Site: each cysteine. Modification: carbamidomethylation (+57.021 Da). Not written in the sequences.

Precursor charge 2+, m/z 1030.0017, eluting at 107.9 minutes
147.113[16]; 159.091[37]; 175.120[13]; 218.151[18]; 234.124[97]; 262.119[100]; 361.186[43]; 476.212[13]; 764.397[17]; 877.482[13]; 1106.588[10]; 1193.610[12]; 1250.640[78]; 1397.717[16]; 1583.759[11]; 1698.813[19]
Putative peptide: NFVDWFGSTQISNMTIAK
Probability: 99%
PTMs: none
Chemical formula: C93H139N23O28S
Calculated monoisotopic mass: 2057.9881 Da
Share of listed intensity explained: 95%
Bond coverage: 11 of 17
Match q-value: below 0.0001
Precursor neutral mass: 2057.989 Da
Peak assignments: y_1+ (147.113) | Imm-W (159.091) | y_2+ (218.151) | a_2+ (234.124) | b_2+ (262.119) | b_3+ (361.186) | b_4+ (476.212) | y_7+ (764.397) | y_8+ (877.482) | y_10+ (1106.588) | y_11+ (1193.610) | y_12+ (1250.640) | y_13+ (1397.717) | y_15+ (1698.813)

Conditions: Sample source (organism): Microbacterium sp. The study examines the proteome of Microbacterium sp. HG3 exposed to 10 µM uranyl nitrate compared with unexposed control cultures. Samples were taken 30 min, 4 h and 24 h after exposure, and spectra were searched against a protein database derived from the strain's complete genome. Sample conditions: strain: HG3. Proteins were cut into peptides with trypsin. Instrument: Q Exactive HF.